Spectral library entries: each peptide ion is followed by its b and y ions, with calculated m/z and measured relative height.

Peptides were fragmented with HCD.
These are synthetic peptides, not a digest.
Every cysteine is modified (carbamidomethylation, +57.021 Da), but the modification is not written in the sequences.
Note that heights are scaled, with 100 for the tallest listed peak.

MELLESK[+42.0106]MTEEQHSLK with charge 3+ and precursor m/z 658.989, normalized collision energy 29
147.113	15	y1
260.197	9	y2
261.090	100	b2
347.229	16	y3
374.174	34	b3
484.288	12	y4
486.243	5	y8^2
487.258	6	b4
551.763	2	y9^2
612.346	7	y5
636.816	10	y10^2
680.332	34	y11^2
741.389	13	y6
744.854	44	y12^2
801.396	42	y13^2
857.938	49	y14^2
870.432	17	y7
873.439	3	b7
922.459	16	y15^2
971.479	35	y8
1102.520	34	y9
1272.625	2	y10
1359.657	10	y11
1488.700	5	y12

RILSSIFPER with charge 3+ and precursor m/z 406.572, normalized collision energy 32
175.119	34	y1
201.111	13	y3^2
270.192	5	b2
274.645	4	y4^2
304.162	9	y2
383.277	5	b3
401.214	100	y3
470.309	5	b4
548.283	54	y4
557.341	61	b5
661.367	3	y5
670.425	36	b6
817.493	1	b7

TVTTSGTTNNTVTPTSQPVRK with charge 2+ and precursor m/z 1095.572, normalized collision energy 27
499.335	38	y4
894.466	25	y17^2
912.526	100	y8
944.990	25	y18^2
995.514	75	y19^2
1013.574	75	y9
1112.642	25	y10
1213.690	25	y11
1327.733	25	y12
1441.776	25	y13
1542.823	25	y14
1700.893	25	y16

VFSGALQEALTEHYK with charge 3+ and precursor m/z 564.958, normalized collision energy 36
147.113	26	y1
247.144	48	b2
310.176	41	y2
447.235	96	y3
462.235	19	b5
576.278	44	y4
677.325	93	y5
790.409	78	y6
861.446	100	y7
990.489	93	y8
1118.548	52	y9
1231.632	19	y10
1359.690	11	y12

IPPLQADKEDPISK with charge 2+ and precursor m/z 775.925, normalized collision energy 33
147.113	3	y1
211.144	18	b2
234.145	20	y2
308.197	5	b3
347.229	1	y3
421.281	2	b4
444.282	37	y4
549.340	2	b5
559.309	3	y5
565.788	1	y10^2
602.814	7	b11^2
620.377	2	b6
622.330	6	y11^2
670.856	15	y12^2
688.351	2	y6
719.383	100	y13^2
816.446	5	y7
931.473	3	y8
1002.510	5	y9
1107.568	11	b10
1130.569	4	y10
1204.621	4	b11
1243.653	3	y11
1317.705	1	b12
1340.706	30	y12